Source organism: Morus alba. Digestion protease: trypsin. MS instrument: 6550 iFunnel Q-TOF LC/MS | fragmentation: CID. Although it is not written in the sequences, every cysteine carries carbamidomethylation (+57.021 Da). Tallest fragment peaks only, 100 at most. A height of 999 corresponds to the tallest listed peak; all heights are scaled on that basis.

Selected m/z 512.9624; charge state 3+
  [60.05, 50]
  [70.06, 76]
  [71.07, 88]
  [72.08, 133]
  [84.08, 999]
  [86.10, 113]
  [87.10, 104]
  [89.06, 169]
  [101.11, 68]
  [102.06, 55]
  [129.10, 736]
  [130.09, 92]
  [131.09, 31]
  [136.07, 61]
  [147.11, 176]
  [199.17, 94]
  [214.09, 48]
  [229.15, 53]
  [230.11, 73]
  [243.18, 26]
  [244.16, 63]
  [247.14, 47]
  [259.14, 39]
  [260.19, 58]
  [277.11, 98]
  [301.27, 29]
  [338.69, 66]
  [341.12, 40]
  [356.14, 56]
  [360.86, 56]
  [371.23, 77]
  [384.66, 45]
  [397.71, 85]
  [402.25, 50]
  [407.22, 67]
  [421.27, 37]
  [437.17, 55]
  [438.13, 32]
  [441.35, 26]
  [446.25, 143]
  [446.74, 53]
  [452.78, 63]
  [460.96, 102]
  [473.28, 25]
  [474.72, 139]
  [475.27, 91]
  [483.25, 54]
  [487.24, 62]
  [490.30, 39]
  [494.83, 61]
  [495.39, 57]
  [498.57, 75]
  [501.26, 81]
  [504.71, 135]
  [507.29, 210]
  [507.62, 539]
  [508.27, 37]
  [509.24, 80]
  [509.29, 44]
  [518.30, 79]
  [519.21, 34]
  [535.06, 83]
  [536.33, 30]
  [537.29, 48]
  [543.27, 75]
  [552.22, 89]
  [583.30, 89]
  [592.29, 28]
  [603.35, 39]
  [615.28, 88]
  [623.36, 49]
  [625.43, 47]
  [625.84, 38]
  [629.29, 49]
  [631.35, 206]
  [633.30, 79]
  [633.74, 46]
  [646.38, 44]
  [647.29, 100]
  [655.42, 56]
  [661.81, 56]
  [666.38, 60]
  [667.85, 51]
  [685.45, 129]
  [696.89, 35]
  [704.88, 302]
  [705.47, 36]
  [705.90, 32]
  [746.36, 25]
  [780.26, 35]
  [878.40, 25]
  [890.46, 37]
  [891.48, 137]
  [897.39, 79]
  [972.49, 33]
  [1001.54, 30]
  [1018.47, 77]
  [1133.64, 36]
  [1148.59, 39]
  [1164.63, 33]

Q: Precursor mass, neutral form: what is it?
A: The value is 1535.865 Da, the product of (m/z − 1.00728) and 3.

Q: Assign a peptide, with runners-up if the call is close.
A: KFELKPEEYILK, probability 99%

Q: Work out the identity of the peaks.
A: 147.11 = y1 | 260.19 = y2 | 536.33 = y4 | 397.71 = y6(2+) | 891.48 = y7 | 446.25 = y7(2+) | 631.35 = y10(2+) | 704.88 = y11(2+) | 518.30 = b4 | 646.38 = b5 | 1001.54 = b8 | 501.26 = b8(2+) | 129.10 = y1-H2O | 130.09 = y1-NH3 | 259.14 = b2-NH3 | 101.11 = a1 | 507.29 = parent-NH3(3+) | 356.14 = PEE internal | 70.06 = P immonium | 84.08 = K-NH3 immonium | 86.10 = L/I immonium | 102.06 = E immonium | 136.07 = Y immonium

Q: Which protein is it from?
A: Aspartic proteinase (L484_008067, W9RRG4, Morus notabilis), residues 450 to 461.

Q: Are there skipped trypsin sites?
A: 1, namely after K1.

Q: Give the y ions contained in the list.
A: y1, y2, y4, y6, y7, y10 and y11.

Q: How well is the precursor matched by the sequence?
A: That is an error of +3.5 ppm, since the calculated m/z is 512.9606.